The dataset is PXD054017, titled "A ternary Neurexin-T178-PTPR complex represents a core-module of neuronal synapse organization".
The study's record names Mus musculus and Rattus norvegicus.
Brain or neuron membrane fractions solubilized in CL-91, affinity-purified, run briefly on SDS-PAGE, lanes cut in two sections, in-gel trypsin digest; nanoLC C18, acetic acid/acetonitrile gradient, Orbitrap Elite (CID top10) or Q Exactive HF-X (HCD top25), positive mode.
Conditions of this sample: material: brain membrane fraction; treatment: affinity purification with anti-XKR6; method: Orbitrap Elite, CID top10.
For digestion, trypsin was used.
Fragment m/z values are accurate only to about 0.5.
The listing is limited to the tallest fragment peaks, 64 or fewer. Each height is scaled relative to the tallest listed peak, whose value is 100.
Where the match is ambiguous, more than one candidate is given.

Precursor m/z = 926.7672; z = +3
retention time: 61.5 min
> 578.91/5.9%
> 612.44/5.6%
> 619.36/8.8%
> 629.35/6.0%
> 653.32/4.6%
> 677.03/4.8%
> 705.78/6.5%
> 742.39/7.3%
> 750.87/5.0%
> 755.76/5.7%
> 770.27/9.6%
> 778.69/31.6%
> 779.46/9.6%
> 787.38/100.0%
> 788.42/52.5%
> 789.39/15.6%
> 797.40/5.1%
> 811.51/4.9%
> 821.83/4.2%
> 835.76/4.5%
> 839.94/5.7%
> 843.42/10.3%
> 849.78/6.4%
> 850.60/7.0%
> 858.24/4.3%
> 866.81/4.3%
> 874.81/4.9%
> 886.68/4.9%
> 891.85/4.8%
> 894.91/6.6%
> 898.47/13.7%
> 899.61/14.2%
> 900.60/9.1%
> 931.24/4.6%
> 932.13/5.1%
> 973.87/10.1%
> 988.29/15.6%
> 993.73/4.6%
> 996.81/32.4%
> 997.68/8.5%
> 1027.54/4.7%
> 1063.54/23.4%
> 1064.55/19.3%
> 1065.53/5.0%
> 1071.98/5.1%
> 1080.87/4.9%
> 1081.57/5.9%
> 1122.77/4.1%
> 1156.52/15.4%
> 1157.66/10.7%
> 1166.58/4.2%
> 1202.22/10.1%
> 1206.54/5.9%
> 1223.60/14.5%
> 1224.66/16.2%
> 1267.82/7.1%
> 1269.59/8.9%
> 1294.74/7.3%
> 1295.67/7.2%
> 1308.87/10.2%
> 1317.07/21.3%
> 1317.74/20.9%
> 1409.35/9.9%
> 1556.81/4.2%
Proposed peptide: AYHEQLS[+27.9949]VAEITNAC[+57.0215]FEPANQMVK
ID confidence: fair, 75%
Competing matches: [+27.9949]-AYHEQLSVAEITNAC[+57.0215]FEPANQMVK [speculative, 10%]
Localization is not certain.
Explained peaks, taking the likeliest candidate: 787.38 (y7+) | 788.42 (y7+ iso1) | 996.81 (b17++) | 778.69 (b14++) | 1063.54 (y9+) | 1317.07 (b23++) | 1064.55 (y9+ iso1) | 1156.52 (b10+) | 1223.60 (y10+) | 898.47 (y8-H2O+) | 1157.66 (b10+ iso1) | 1269.59 (b11+) | 619.36 (y5+) | 742.39 (b6+) | 629.35 (b5+) | 578.91 (b10++) | 1206.54 (y10-NH3+) | 932.13 (b16++) | 1027.54 (b9+)